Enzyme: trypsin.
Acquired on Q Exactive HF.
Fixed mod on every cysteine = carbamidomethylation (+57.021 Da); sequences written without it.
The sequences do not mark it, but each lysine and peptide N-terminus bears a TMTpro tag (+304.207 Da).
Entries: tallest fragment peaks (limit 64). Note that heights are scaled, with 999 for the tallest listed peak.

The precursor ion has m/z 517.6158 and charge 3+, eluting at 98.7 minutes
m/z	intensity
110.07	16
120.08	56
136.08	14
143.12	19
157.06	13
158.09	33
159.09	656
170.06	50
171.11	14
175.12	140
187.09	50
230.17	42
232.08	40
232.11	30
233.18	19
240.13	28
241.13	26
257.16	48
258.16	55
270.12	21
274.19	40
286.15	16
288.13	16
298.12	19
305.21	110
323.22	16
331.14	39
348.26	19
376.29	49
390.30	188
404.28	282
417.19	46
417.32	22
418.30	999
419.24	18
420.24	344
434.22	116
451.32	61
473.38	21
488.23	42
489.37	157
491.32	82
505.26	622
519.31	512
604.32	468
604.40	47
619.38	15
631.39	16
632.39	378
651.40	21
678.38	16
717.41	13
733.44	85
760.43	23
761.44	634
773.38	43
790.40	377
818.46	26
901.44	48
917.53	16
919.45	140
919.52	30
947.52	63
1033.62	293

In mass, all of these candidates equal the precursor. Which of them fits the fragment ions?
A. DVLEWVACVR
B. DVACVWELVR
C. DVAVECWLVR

Option A. Matched b and y ion counts: 12 for A, 4 for B and 5 for C.

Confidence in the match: 99%
Fragment assignments:
m/z 159.09: imm. W
m/z 761.44: b4
m/z 505.26: y4
m/z 519.31: b2
m/z 604.32: y5
m/z 632.39: b3
m/z 790.40: y6
m/z 420.24: b1
m/z 175.12: y1
m/z 919.45: y7
m/z 434.22: y3
m/z 305.21: cleaved tag
m/z 733.44: a4
m/z 491.32: a2
m/z 947.52: b5
m/z 258.16: int(WV-CO)
m/z 901.44: y7-H2O
m/z 257.16: y2-NH3
m/z 604.40: a3
m/z 417.19: y3-NH3
m/z 773.38: y6-NH3
m/z 488.23: y4-NH3
m/z 232.08: int(AC)
m/z 274.19: y2
m/z 331.14: int(VAC)
m/z 158.09: y1-NH3
m/z 919.52: a5
m/z 143.12: int(VA-CO)
m/z 286.15: int(WV)
m/z 171.11: int(VA)